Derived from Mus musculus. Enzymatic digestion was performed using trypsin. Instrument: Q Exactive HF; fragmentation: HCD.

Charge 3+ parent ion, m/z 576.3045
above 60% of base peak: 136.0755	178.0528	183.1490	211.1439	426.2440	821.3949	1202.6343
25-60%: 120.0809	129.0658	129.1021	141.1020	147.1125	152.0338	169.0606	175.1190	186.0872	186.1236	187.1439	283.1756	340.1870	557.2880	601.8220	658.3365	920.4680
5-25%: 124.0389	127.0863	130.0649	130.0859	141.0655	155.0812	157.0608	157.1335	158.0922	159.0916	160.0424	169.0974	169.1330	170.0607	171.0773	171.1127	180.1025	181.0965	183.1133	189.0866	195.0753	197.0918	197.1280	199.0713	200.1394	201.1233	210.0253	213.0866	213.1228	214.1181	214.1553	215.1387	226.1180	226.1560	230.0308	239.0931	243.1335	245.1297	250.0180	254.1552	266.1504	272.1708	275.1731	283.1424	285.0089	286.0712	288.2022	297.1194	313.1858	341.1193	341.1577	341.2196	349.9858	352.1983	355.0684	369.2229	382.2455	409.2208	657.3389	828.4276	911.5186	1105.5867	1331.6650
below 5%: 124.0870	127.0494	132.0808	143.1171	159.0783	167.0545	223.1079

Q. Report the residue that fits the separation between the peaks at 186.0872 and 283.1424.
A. Peak-to-peak difference 97.0552; matches proline (P), residue mass 97.0528.

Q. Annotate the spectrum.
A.
127.0863	GP-CO internal
136.0755	imm(Y)
155.0812	GP internal
158.0922	a2
169.0606	b2-NH3
175.1190	y1
183.1490	PL-CO internal
186.0872	b2
211.1439	PL internal
215.1387	LE-CO internal
226.1180	QP internal
243.1335	LE internal
272.1708	y2
283.1424	b3
283.1756	PK(+57.02) internal
340.1870	PLE internal
352.1983	y3-NH3
369.2229	y3
382.2455	PK(+57.02)V internal
409.2208	y4-NH3
426.2440	y4
557.2880	y5
601.8220	y10++
657.3389	y11-H2O++
658.3365	y6
821.3949	y7
920.4680	y8
1105.5867	y9
1202.6343	y10
1331.6650	y11

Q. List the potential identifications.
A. GQPLEPK(+57.02)VYTMGPPR
Reliability: 90%

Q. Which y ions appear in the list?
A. y1, y2, y3, y4, y5, y6, y7, y8, y9, y10 and y11.

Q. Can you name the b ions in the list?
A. b2 and b3.

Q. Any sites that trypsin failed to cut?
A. Count: 0.

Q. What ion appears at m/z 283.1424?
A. Ion: b3. m/z: 283.1424. Corresponds to the first 3 residues (GQP), charge 1+.